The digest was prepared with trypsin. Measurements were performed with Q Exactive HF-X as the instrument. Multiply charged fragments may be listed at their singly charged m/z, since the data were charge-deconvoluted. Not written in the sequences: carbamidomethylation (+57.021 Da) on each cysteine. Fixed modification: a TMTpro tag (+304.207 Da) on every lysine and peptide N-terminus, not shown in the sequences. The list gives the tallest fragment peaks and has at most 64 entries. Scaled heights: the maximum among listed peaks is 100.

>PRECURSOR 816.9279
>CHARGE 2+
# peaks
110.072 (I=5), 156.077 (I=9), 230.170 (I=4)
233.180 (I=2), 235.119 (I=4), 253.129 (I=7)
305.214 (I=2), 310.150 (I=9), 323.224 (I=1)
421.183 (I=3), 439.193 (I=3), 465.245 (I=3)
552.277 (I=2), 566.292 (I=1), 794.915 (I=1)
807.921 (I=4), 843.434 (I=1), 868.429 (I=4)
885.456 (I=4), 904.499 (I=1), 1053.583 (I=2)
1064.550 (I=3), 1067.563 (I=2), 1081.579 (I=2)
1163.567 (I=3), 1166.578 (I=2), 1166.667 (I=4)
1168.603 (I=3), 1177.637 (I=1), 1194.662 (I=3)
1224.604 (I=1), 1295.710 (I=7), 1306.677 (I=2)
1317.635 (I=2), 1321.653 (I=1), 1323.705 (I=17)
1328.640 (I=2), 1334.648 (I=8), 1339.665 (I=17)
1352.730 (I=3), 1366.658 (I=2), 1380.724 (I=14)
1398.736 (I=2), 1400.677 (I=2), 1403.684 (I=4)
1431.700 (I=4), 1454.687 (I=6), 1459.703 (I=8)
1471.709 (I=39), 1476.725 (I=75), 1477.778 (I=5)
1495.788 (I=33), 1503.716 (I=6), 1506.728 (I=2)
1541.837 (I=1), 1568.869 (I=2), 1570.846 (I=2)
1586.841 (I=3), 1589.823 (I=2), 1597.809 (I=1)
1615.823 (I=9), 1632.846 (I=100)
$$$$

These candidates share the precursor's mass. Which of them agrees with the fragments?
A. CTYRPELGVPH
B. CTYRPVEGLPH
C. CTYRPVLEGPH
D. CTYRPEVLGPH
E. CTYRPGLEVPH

C.

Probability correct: 99%
Labelled peaks: 1632.85 parent; 1323.71 b8; 1380.72 b9; 156.08 y1; 310.15 y3; 1295.71 a8; 253.13 y2; 1477.78 b10; 110.07 immonium H; 868.43 b4-NH3; 235.12 y2-H2O; 1166.67 a7; 885.46 b4; 807.92 parent-H2O^2; 1168.60 y10; 421.18 y4-H2O; 1194.66 b7; 1064.55 b6-NH3; 465.25 b1; 1352.73 a9; 439.19 y4; 1081.58 b6; 552.28 y5; 305.21 cleaved tag; 1067.56 y9; 1053.58 a6; 1306.68 b8-NH3; 1177.64 b7-NH3; 566.29 b2; 904.50 y8